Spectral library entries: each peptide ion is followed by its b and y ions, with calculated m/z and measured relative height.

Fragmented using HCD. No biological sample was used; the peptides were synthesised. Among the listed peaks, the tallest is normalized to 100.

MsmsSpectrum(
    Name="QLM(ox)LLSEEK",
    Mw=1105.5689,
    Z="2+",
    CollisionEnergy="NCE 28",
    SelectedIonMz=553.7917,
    peak_mz=[147.113,242.150,276.155,389.185,405.198,433.220,489.762,492.230,502.269,605.314,615.353,718.398,865.434,978.518],
    RelativeIntensity=[15.2,12.7,30.4,6.3,10.1,19.0,6.3,100.0,2.5,67.1,2.5,60.7,45.6,6.3],
    ion=["y1","b2","y2","b3","y3","y7++","y8++","y4","b4","y5","b5","y6","y7","y8"]
)

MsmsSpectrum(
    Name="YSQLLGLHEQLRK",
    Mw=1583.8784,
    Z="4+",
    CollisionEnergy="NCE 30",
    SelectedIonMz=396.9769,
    peak_mz=[147.113,251.103,303.214,327.526,365.221,379.161,405.733,416.298,462.275,490.785,492.245,544.357,547.327,603.870,673.399,810.458,980.564],
    RelativeIntensity=[22.0,9.0,5.0,2.0,2.0,18.0,70.0,3.0,11.0,100.0,8.0,18.0,57.0,24.0,47.0,21.0,6.0],
    ion=["y1","b2","y2","y8+++","y9+++","b3","y6++","y3","y7++","y8++","b4","y4","y9++","y10++","y5","y6","y8"]
)

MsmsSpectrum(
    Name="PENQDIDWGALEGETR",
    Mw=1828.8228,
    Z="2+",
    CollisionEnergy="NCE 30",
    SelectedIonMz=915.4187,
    peak_mz=[175.119,227.103,276.167,341.146,462.231,469.204,584.231,591.273,697.315,704.357,775.394,812.342,832.416,998.421,1018.495,1133.522,1246.606,1361.633,1489.692,1603.735],
    RelativeIntensity=[4.0,26.0,21.0,18.0,32.0,14.0,44.0,24.0,12.0,26.0,16.0,28.0,82.0,4.0,77.0,100.0,39.0,38.0,11.0,15.0],
    ion=["y1","b2","y2","b3","y4","b4","b5","y5","b6","y6","y7","b7","y8","b8","y9","y10","y11","y12","y13","y14"]
)

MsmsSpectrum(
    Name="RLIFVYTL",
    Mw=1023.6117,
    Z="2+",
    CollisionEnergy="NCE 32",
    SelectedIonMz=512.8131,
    peak_mz=[132.102,233.150,270.192,315.210,383.277,396.213,447.266,530.345,629.413,792.477,893.524],
    RelativeIntensity=[25.0,41.0,1.0,2.0,7.0,2.0,4.0,35.0,100.0,80.0,20.0],
    ion=["y1","y2","b2","b5++","b3","y3","b7++","b4","b5","b6","b7"]
)

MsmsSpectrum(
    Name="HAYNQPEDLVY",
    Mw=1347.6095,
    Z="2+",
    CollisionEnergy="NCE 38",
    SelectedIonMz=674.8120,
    peak_mz=[182.081,209.103,281.150,307.638,356.164,372.167,486.210,614.268,840.363,955.390,1068.474],
    RelativeIntensity=[20.0,27.0,9.0,7.0,3.0,14.0,26.0,100.0,4.0,58.0,12.0],
    ion=["y1","b2","y2","b5++","b6++","b3","b4","b5","b7","b8","b9"]
)

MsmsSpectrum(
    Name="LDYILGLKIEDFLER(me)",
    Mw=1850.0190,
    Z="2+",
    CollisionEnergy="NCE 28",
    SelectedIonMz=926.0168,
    peak_mz=[189.135,392.182,505.266,578.330,617.346,673.888,675.371,730.430,788.455,811.961,822.399,869.475,935.483,1029.634,1063.578,1176.662,1233.684,1346.768],
    RelativeIntensity=[8.0,64.0,31.0,21.0,8.0,30.0,24.0,25.0,9.0,83.0,24.0,11.0,50.0,11.0,59.0,27.0,100.0,57.0],
    ion=["y1","b3","b4","y4","y10++","y11++","b6","y12++","b7","y13++","y6","y14++","y7","b9","y8","y9","y10","y11"]
)

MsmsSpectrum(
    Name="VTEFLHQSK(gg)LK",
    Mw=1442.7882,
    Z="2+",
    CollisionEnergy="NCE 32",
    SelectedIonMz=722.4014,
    peak_mz=[147.113,201.123,260.197,330.166,427.746,477.234,484.288,502.335,557.822,589.367,622.343,672.867,717.425,727.377,854.484,942.468,967.568,1114.637,1184.606,1243.679,1297.690,1344.727],
    RelativeIntensity=[31.0,24.0,19.0,24.0,30.0,20.0,12.0,9.0,23.0,36.0,22.0,44.0,46.0,12.0,100.0,9.0,37.0,24.0,10.0,19.0,12.0,6.0],
    ion=["y1","b2","y2","b3","y6++","b4","y7++","y3","y8++","y4","y9++","y10++","y5","b6","y6","b8","y7","y8","b9","y9","b10","y10"]
)